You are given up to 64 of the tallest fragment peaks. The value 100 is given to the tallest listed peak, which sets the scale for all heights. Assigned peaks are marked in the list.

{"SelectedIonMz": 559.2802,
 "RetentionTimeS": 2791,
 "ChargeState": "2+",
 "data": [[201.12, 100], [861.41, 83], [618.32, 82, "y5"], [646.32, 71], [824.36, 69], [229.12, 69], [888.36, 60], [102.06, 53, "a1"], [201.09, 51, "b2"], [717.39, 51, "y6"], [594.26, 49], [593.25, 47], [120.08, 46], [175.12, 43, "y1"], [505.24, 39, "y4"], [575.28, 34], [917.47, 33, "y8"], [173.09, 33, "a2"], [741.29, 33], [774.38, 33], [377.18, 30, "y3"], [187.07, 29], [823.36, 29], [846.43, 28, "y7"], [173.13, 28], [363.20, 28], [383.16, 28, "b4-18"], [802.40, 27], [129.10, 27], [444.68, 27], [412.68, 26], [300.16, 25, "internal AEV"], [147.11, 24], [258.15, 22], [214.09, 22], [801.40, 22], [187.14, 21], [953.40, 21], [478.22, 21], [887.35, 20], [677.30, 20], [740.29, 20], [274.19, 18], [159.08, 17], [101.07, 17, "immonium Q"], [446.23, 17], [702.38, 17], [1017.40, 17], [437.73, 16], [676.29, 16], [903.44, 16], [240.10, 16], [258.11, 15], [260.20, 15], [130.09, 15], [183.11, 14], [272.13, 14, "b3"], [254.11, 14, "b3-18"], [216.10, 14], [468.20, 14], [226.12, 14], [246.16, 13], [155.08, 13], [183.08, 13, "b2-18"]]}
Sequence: EAAEVLQSN(+0.98)R
Confidence: 95%
Lower-ranked matches: -
Modified residues: deamidation on N9 | Explained intensity: 28% | Bonds covered: 7 of 9 | Source protein: Ubiquitin conjugating enzyme E2 M (UBE2M, A0A8V0XGX9) | Residues: 275-284 | Species: Gallus gallus | Neutral mass: 1116.546 Da

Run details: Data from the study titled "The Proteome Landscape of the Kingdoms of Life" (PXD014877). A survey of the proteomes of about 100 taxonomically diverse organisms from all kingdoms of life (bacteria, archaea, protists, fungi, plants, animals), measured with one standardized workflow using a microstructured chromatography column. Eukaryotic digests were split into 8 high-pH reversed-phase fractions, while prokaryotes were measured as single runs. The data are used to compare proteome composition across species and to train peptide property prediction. Sample conditions: organism: Gallus gallus; fraction: high-pH fraction 7. Digestion protease: trypsin. Instrument used: Q Exactive. Fragmentation used: HCD.